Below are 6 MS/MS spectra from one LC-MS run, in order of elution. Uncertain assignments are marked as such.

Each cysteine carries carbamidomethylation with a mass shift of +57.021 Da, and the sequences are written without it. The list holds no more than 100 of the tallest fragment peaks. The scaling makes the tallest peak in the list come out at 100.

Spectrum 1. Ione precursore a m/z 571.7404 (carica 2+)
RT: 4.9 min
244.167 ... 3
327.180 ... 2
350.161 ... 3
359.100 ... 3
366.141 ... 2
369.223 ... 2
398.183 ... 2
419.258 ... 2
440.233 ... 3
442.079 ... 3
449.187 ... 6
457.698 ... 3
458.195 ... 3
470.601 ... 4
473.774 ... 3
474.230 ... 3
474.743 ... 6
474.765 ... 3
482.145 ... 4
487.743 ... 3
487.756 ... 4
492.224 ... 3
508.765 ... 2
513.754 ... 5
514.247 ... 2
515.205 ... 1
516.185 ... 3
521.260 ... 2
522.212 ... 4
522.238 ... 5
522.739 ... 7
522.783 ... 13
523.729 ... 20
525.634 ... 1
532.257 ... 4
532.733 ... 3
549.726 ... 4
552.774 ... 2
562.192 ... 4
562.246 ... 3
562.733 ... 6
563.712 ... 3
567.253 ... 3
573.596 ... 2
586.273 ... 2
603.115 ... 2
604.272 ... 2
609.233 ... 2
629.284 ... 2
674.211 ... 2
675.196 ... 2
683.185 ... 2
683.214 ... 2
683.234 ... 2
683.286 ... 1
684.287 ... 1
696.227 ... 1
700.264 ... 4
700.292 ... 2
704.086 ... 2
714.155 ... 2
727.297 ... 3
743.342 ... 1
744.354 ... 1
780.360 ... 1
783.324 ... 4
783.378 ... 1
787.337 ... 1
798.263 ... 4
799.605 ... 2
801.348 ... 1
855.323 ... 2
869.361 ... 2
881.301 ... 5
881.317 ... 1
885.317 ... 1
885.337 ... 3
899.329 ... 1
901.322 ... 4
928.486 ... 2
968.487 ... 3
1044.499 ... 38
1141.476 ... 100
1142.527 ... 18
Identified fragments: 244.167 is y2; 885.317 is y7; 683.234 is b5; 798.263 is b6; 899.329 is b7; 787.337 is y7-H3PO4; 327.180 is b3-H3PO4; 700.292 is b6-H3PO4; 801.348 is b7-H3PO4; 881.301 is b7-H2O; 562.733 is p-H2O++
Candidates, best first:
#1 RTS[Phospho]EEDTPK - 80%
#2 RT[Phospho]SEEDTPK - 5%
Same sequence; the site is what is uncertain.

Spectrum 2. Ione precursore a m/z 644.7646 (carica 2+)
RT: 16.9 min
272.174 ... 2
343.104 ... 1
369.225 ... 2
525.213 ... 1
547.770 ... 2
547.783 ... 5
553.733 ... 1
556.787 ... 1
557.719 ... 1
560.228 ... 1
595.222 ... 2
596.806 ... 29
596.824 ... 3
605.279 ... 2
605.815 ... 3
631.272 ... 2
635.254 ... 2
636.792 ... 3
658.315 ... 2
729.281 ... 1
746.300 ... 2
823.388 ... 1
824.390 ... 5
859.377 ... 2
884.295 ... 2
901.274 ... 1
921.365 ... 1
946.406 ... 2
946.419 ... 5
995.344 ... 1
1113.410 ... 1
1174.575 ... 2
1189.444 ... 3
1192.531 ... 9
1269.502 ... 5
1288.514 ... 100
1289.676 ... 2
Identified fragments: 631.272 is y4; 746.300 is y5; 859.377 is y6; 946.419 is y7; 1189.444 is y8; 595.222 is y8++; 343.104 is b2; 901.274 is b6; 729.281 is y5-NH3; 525.213 is b4-H2O; 1288.514 is p
Candidates, best first:
#1 VY[Phospho]SIDY[Phospho]GRR - 90%
Chemical formula: C50H79N15O21P2; Explained intensity: 58%

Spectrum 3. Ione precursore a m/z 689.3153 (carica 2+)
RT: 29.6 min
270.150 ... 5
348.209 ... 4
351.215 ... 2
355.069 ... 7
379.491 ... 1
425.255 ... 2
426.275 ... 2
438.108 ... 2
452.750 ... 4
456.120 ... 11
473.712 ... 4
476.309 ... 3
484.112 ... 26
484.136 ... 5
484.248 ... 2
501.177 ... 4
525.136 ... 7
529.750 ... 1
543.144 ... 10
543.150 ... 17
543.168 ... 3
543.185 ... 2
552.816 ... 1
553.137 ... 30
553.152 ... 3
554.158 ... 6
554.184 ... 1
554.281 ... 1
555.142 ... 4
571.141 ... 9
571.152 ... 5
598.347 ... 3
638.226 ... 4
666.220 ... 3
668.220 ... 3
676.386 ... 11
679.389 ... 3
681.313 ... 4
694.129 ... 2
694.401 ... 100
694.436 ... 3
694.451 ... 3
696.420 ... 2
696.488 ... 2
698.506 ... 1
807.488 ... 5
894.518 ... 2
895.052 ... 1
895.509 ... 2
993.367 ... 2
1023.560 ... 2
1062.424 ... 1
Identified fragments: 694.401 is y6; 807.488 is y7; 894.518 is y8; 1023.560 is y9; 355.069 is b2; 484.112 is b3; 571.141 is b4; 676.386 is y6-H2O; 553.137 is b4-H2O; 666.220 is b5-H2O; 456.120 is a3; 543.150 is a4
Candidates, best first:
#1 [Gln->pyro-Glu]-QY[Phospho]ESLPATHIR - 99%
Chemical formula: C58H89N16O21P; Explained intensity: 65%

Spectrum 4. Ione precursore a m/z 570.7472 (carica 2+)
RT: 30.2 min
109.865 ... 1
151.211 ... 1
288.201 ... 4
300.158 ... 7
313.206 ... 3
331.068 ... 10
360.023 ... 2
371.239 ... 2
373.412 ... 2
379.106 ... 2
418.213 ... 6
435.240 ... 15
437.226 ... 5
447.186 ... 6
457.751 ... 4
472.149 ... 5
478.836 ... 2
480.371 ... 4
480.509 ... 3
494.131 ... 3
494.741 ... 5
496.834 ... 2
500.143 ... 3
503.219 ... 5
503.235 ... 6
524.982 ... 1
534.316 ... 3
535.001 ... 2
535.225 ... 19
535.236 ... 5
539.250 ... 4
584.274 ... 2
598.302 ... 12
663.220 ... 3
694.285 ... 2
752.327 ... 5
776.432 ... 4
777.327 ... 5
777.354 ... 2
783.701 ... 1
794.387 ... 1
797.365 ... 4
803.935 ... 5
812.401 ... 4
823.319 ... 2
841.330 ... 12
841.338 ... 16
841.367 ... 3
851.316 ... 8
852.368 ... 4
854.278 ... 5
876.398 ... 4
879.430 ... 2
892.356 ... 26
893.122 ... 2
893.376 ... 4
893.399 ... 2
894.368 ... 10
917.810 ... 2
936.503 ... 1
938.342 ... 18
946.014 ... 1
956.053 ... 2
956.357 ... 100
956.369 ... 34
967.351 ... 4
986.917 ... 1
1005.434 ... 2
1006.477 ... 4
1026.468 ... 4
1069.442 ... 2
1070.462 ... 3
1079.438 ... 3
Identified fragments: 288.201 is y2; 435.240 is y3; 598.302 is y4; 841.330 is y5; 956.357 is y6; 1069.442 is y7; 535.225 is y7++; 300.158 is b3; 371.239 is y3-CH4SO; 418.213 is y3-NH3; 892.356 is y6-CH4SO; 938.342 is y6-H2O; 472.149 is internal LDY[Phospho]
Candidates, best first:
#1 ALDY[Phospho]YM[Oxidation]LR - 98%
Chemical formula: C48H74N11O17PS; Explained intensity: 48%

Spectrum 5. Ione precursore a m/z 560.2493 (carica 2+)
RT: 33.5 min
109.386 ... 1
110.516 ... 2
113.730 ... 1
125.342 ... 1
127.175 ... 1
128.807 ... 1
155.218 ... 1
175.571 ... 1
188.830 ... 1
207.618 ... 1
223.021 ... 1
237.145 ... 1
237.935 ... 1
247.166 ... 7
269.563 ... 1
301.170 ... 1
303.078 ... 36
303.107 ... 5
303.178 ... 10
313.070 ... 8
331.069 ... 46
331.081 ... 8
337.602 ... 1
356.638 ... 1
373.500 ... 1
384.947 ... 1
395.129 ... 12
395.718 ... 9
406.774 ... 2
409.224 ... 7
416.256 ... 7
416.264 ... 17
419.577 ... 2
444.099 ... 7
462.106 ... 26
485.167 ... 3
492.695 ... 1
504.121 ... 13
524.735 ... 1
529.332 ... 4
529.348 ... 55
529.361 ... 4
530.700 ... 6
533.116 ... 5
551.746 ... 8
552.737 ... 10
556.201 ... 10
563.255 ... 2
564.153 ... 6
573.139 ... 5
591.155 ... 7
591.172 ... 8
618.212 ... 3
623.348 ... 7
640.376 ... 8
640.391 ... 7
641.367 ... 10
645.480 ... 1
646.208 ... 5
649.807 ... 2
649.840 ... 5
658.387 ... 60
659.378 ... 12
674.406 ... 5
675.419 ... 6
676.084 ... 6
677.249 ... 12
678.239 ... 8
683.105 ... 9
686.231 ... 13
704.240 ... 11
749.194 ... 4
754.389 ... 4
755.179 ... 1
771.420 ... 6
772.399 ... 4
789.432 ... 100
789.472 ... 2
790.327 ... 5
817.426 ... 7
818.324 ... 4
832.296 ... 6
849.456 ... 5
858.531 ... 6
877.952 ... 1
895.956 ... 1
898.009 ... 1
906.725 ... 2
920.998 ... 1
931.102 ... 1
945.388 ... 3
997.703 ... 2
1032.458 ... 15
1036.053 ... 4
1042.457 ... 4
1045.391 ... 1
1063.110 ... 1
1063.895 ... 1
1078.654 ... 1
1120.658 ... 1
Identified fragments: 303.178 is y2; 416.264 is y3; 529.348 is y4; 658.387 is y5; 789.432 is y6; 1032.458 is y7; 331.069 is b2; 462.106 is b3; 591.155 is b4; 704.240 is b5; 945.388 is b7; 640.376 is y5-H2O; 641.367 is y5-NH3; 771.420 is y6-H2O; 772.399 is y6-NH3; 444.099 is b3-H2O; 573.139 is b4-H2O; 686.231 is b5-H2O; 303.078 is a2; 551.746 is p-NH3++; 504.121 is internal Y[Phospho]ME
Candidates, best first:
#1 SY[Phospho]MELLQR - 99%
Chemical formula: C45H75N12O17PS; Explained intensity: 60%

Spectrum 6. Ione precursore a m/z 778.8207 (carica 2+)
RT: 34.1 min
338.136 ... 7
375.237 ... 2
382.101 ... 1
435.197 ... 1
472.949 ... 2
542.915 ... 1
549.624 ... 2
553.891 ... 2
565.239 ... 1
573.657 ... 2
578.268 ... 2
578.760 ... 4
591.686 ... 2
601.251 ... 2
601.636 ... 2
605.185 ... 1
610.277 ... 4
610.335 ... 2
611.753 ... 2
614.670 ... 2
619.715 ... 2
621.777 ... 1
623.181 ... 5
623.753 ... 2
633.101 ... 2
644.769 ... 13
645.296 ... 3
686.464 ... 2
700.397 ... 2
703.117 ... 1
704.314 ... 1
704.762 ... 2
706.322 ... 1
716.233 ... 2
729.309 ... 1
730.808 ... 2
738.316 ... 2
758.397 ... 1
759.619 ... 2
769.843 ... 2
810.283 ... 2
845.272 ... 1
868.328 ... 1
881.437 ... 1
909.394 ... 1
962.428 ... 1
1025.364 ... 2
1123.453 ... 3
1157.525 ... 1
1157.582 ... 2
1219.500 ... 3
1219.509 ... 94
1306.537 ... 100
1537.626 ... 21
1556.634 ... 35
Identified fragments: 375.237 is y3; 1219.509 is y9; 1306.537 is y10; 338.136 is b3; 700.397 is y6-CH4SO; 601.251 is y9-H2O++; 644.769 is y10-H2O++; 1556.634 is p; 716.233 is internal PY[Phospho]DM[Oxidation]L
Candidates, best first:
#1 SYSPY[Phospho]DM[Oxidation]LESIR - 90%
Chemical formula: C64H98N15O26PS; Explained intensity: 71%

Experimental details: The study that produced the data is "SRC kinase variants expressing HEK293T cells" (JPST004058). The sample was obtained from Homo sapiens. Experimental condition: strain: HEK293T; material: cell lysate; extract: TiO2 phosphopeptide enrichment. Protease used: trypsin.